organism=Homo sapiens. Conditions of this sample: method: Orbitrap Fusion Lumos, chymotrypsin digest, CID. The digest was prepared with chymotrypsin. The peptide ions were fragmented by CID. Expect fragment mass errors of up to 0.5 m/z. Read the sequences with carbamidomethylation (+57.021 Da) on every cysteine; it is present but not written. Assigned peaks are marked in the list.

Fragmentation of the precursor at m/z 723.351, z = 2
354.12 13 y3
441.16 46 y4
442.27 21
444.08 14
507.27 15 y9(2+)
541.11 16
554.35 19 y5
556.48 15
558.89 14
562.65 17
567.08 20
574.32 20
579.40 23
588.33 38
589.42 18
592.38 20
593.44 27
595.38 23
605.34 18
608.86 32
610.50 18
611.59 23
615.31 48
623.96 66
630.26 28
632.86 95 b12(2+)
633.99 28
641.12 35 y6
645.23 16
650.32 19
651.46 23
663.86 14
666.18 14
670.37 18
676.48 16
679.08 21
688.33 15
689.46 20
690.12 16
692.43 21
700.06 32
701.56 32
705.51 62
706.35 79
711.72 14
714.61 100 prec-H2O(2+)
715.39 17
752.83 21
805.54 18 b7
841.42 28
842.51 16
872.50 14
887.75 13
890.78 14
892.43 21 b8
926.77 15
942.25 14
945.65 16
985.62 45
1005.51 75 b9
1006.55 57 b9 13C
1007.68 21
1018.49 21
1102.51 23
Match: VTMTRDTSISTAY 99%
Mods: none; Chemical formula: C60H100N16O23S; Calculated monoisotopic mass: 1444.6868 Da; Matched intensity: 28%; Observed mass: 1444.687 Da